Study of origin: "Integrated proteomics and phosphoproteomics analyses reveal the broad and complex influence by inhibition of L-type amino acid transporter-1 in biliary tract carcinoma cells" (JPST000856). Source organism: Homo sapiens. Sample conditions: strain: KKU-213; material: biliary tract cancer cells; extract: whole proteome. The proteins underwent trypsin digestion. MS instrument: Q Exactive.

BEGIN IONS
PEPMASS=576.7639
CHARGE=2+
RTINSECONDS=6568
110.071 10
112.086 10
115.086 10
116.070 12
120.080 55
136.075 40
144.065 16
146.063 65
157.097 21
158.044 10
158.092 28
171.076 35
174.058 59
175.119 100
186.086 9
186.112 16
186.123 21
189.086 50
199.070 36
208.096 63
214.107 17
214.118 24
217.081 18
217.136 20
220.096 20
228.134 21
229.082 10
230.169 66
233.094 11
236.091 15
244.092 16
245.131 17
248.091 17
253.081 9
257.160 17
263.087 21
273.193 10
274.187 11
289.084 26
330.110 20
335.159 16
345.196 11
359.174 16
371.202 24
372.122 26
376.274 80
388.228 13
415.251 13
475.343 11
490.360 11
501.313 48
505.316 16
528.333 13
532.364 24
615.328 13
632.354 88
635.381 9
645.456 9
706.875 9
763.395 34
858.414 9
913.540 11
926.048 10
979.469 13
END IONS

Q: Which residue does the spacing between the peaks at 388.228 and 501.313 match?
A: Gap 113.085: leucine or isoleucine (L/I), residue mass 113.084.

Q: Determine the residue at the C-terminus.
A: It is arginine (R).

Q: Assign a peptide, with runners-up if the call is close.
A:
* (ac)-MDTMMLNVR (99%)

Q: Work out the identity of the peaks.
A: 175.119 y1; 274.187 y2; 388.228 y3; 501.313 y4; 632.354 y5; 763.395 y6; 979.469 y8; 174.058 b1; 289.084 b2; 158.092 y1-17; 257.160 y2-17; 371.202 y3-17; 615.328 y5-17; 372.122 b3-18; 146.063 a1; 359.174 int MLN; 112.086 imm(R-17)

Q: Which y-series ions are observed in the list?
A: y1, y2, y3, y4, y5, y6 and y8.